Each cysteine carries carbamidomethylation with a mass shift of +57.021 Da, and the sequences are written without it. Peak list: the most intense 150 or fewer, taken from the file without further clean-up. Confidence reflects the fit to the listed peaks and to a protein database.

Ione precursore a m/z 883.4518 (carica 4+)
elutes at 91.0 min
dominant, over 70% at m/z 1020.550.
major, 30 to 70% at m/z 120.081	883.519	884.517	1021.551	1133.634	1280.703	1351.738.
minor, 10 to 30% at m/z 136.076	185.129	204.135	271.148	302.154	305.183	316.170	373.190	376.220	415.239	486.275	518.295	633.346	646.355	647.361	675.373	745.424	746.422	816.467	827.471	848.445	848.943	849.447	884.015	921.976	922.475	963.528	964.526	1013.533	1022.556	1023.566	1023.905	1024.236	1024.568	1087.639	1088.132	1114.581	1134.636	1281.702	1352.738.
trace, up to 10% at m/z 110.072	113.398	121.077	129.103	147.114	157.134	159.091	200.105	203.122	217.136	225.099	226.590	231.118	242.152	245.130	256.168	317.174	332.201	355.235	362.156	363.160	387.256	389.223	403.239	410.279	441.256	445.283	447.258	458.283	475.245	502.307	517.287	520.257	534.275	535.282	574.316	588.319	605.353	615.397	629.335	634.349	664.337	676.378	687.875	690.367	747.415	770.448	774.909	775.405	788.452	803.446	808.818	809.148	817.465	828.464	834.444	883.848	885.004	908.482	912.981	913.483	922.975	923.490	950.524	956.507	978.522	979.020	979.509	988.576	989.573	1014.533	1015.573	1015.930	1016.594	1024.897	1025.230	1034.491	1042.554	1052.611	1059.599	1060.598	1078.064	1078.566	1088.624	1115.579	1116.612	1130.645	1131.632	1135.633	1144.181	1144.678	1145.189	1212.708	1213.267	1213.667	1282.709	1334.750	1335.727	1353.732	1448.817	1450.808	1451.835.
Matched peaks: 147.11: y1 +K, 445.28: y4 +NLA, 574.32: y5 +E, 770.45: y7 +PV, 827.47: y8 +G, 956.51: y9 +E, 1013.53: y10 +G, 1114.58: y11 +T, 1020.55: y19^2, 774.91: b14^2, 848.45: b15^2 +F, 921.98: b16^2 +F, 978.52: b17^2 +I, 1042.55: b18^2 +Q, 1078.06: b19^2 +A, 129.10: y1-18, 1213.67: b11-18, 912.98: b16-18^2, 389.22: FIQ internal, 120.08: imm F, 136.08: imm Y, 775.41: b14^2 13C, 848.94: b15^2 13C, 849.45: b15^2 13C2, 913.48: b16-18^2 13C, 922.48: b16^2 13C, 922.98: b16^2 13C2, 979.02: b17^2 13C, 1014.53: y10 13C, 1078.57: b19^2 13C, 1115.58: y11 13C
Peptide call: EIKNGRLAMFAM[+15.9949]LGFFIQAYVTGEGPVENLAK, probability 50%; or EIKNGRLAM[+15.9949]FAMLGFFIQAYVTGEGPVENLAK, probability 40%
Positional isomers that this scan does not fully resolve.
Precursor neutral mass: 3529.778 Da
Likely interfering peptide: LAMVAFLGFAVQAAATGK, 2+, precursor 883.49. Ions: 185.13: b2, 204.14: y2, 305.18: y3, 316.17: b3, 376.22: y4, 415.24: b4, 447.26: y5, 486.28: b5, 518.30: y6, 633.35: b6, 646.36: y7, 745.42: y8, 816.47: y9, 950.52: b9, 963.53: y10, 1133.63: y12, 1280.70: y13, 1351.74: y14, 1450.81: y15

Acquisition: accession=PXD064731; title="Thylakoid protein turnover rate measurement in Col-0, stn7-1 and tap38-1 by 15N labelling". The sample was prepared from Arabidopsis thaliana. Recorded for this sample: strain: Col-0; genotype: wild type; treatment: 15N metabolic labelling. The peptides come from proteins digested with trypsin. Instrument = Orbitrap Exploris 240; fragmentation = HCD.